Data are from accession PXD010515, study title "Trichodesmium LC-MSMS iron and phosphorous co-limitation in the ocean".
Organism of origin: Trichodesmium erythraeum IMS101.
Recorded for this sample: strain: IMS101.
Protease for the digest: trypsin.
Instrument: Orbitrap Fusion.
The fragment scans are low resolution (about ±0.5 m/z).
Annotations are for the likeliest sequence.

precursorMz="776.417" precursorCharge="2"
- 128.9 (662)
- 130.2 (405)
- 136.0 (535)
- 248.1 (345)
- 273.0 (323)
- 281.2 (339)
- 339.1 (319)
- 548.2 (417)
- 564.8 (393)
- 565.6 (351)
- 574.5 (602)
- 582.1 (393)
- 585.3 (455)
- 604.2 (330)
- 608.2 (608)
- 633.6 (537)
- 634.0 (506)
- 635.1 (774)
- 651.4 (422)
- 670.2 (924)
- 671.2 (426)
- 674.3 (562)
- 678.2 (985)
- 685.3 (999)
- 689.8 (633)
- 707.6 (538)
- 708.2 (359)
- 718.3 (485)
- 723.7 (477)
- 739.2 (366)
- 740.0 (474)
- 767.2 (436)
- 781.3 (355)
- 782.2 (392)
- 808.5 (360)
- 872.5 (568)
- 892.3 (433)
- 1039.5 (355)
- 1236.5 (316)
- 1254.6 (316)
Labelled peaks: 248.1 = y2, 781.3 = y7, 1039.5 = y9, 281.2 = b3-H2O, 767.2 = p-H2O²⁺
Peptide: KAVTLEEFGTDLTK
ID confidence: 0.90
Modified residues: none | Elemental formula: C69H114N16O24 | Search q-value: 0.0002 | Source protein: ATPase AAA-2 (Tery_3380, Q10Z43)